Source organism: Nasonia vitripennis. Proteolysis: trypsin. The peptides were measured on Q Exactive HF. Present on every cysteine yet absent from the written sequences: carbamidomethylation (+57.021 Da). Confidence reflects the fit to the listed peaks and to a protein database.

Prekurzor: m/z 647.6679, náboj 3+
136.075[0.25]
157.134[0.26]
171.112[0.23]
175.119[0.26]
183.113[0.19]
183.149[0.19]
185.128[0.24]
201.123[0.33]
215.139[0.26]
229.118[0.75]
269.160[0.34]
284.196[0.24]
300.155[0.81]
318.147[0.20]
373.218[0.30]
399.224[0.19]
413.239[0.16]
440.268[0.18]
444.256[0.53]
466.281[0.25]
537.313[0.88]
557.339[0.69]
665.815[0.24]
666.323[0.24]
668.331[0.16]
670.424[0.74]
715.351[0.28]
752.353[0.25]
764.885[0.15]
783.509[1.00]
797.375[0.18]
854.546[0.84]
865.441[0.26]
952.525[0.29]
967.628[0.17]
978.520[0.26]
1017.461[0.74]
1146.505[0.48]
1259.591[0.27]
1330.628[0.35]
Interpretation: LDALVVALEGYESDYRK 99%
Monoisotopic mass: 1939.9891 Da
Mass error: -3.7 ppm
Explained intensity: 41%
Cleavages seen: 11 of 16
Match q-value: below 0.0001
Stretches of unproven order: L1-D2, G10-Y11, S13-D14, Y15-K17
Interpreted peaks: 466.281 [y3], 668.331 [y5], 797.375 [y6], 1017.461 [y8], 1146.505 [y9], 1259.591 [y10], 1330.628 [y11], 665.815 [y11++], 715.351 [y12++], 764.885 [y13++], 229.118 [b2], 300.155 [b3], 413.239 [b4], 201.123 [a2], 284.196 [internal ALV], 399.224 [internal DALV], 136.075 [Imm-Y], 666.323 [y11++ M+1]
Another precursor seems to contribute: GDGPIALILAPTR, charge 2, m/z 647.38; its peaks: 175.119 [y1], 373.218 [y3], 444.256 [y4], 557.339 [y5], 670.424 [y6], 783.509 [y7], 854.546 [y8], 967.628 [y9]